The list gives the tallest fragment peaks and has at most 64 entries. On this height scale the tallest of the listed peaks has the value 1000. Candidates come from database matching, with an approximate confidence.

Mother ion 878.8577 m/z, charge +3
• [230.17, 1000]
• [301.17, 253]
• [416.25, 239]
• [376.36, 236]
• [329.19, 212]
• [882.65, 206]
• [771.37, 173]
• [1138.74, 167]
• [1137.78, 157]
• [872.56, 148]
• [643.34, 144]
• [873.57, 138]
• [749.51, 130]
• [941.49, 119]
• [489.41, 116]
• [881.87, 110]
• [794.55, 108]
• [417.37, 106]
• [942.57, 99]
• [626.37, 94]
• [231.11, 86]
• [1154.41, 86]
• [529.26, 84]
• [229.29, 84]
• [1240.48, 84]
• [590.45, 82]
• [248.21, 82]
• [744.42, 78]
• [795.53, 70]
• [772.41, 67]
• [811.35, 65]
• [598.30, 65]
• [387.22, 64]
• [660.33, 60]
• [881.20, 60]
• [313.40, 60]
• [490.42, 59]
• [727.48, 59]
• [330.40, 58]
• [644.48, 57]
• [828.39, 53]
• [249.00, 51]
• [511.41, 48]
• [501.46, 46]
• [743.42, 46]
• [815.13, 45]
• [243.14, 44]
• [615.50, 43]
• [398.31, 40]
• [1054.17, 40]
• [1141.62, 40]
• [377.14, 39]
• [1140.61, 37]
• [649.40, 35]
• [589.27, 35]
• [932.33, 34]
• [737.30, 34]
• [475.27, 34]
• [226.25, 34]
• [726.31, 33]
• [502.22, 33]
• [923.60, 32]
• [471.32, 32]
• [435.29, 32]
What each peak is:
376.36: y1 +K[TMT6plex]
489.41: y2 +I
590.45: y3 +T
794.55: y5 +GF
941.49: y6 +F
1137.78: y8 +PV
881.87: y12 2+
329.19: b1 +[TMT6plex]-V
416.25: b2 +S
529.26: b3 +I
643.34: b4 +N
771.37: b5 +Q
872.56: b6 +T
1140.61: b9 +PGN
749.51: b10 2+ +K[TMT6plex]
511.41: b3-H2O
626.37: b4-NH3
301.17: a1
501.46: a3
644.48: b4 M+1
772.41: b5 M+1
795.53: y5 M+1
Peptide call: [TMT6plex]-VSINQTPGNK[TMT6plex]PVFGFTIK[TMT6plex]
ID confidence: near certain, 99%
Explained intensity: 43% | Bond coverage: 13 of 17 | From protein: LIM domain only 7 (Lmo7, A0AAQ4VMW3) | Neutral mass: 2633.551 Da | Residues whose order the peaks leave open: P7-N9, P11-V12, G14-F15

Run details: Source species: Mus musculus. Proteins were subjected to digestion with trypsin. Measured on Orbitrap Eclipse. Fragment tolerance: 0.5 m/z.